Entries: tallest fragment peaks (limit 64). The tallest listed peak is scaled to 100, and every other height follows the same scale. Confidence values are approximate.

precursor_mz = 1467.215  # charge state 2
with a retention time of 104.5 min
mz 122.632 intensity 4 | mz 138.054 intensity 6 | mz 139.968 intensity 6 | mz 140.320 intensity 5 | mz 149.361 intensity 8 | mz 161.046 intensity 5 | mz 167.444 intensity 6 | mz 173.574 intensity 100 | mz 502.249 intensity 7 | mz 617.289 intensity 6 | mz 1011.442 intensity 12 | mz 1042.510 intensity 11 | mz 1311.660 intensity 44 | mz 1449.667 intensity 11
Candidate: YDTEFQNLLEQLQPTAGNAYELFTK
Estimated confidence: uncertain, 60%
Precursor neutral mass: 2932.415 Da
Peak identities:
m/z 1042.510: y9
m/z 1311.660: y12 +PTA
m/z 1011.442: b8

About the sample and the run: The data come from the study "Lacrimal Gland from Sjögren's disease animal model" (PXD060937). The biological source of the sample is Mus musculus. Lacrimal glands lysed in 8 M urea buffer, sonicated; 200 µg protein digested with trypsin/Lys-C on S-Trap; nanoLC (C18, 120 min gradient) on Orbitrap Fusion, DDA top-20 HCD, label-free quantitation. For digestion, trypsin was used. Precursors were fragmented using HCD; instrument: Orbitrap Fusion ETD.